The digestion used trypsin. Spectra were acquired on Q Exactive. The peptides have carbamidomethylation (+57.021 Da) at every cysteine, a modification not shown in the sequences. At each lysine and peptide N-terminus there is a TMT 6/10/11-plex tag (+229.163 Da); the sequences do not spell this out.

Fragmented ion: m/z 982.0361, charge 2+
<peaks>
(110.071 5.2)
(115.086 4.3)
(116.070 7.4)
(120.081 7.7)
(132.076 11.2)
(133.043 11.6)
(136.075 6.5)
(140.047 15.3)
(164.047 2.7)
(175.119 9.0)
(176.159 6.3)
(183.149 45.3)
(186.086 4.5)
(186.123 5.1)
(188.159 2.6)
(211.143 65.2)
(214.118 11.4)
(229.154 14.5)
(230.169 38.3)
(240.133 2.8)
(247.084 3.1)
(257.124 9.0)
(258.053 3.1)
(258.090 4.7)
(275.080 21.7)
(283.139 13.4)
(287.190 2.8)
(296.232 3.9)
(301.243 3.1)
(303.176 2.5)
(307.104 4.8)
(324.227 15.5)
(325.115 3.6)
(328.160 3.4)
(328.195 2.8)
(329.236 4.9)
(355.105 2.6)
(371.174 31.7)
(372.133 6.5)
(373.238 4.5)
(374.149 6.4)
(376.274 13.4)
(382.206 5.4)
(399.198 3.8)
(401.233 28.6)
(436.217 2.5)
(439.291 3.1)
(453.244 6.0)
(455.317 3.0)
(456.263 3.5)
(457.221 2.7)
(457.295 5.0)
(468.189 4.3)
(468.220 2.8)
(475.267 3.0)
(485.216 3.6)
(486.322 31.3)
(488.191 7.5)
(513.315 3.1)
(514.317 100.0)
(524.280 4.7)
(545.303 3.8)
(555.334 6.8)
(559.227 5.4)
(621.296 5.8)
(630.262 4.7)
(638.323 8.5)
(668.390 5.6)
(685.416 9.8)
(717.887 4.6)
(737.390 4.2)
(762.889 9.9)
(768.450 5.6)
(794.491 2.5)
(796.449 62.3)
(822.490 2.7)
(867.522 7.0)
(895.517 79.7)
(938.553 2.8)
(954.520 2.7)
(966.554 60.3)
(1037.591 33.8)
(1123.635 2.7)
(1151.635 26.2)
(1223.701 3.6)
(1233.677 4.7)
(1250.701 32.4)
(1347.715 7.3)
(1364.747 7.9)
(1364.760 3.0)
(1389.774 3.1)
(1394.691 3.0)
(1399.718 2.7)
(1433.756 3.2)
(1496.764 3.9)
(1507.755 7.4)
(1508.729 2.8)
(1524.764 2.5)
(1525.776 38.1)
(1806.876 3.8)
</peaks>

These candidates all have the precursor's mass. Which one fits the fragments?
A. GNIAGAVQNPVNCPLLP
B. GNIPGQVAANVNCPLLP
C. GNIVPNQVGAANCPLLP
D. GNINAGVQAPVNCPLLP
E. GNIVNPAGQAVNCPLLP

Choice B, GNIPGQVAANVNCPLLP. Number of matched b and y ions: 10 for A, 15 for B, 9 for C, 10 for D and 11 for E.

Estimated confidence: 99%
What each peak is: 116.070 -> y1+, 133.043 -> imm. C(cam), 186.086 -> internal-GQ, 186.123 -> internal-NV-CO, 211.143 -> y2-H2O+, 214.118 -> internal-NV, 229.154 -> y2+, 230.169 -> tag ion, 247.084 -> internal-NC-CO, 257.124 -> internal-AAN, 258.090 -> internal-CP, 275.080 -> internal-NC, 283.139 -> internal-PGQ, 287.190 -> b1+, 324.227 -> y3-H2O+, 328.160 -> internal-NVN, 371.174 -> internal-CPL, 372.133 -> internal-NCP, 373.238 -> a2+, 374.149 -> internal-VNC, 382.206 -> internal-NIPG, 399.198 -> internal-ANVN, 401.233 -> b2+, 439.291 -> y4+, 453.244 -> internal-PGQVA, 485.216 -> internal-NCPL, 486.322 -> a3+, 488.191 -> internal-NVNC, 514.317 -> b3+, 524.280 -> internal-PGQVAA, 668.390 -> b5+, 768.450 -> a6+, 796.449 -> b6+, 867.522 -> a7+, 895.517 -> b7+, 938.553 -> a8+, 966.554 -> b8+, 1037.591 -> b9+, 1123.635 -> a10+, 1151.635 -> b10+, 1233.677 -> b11-NH3+, 1250.701 -> b11+, 1347.715 -> b12-NH3+, 1364.747 -> b12+, 1507.755 -> b13-NH3+, 1524.764 -> b13+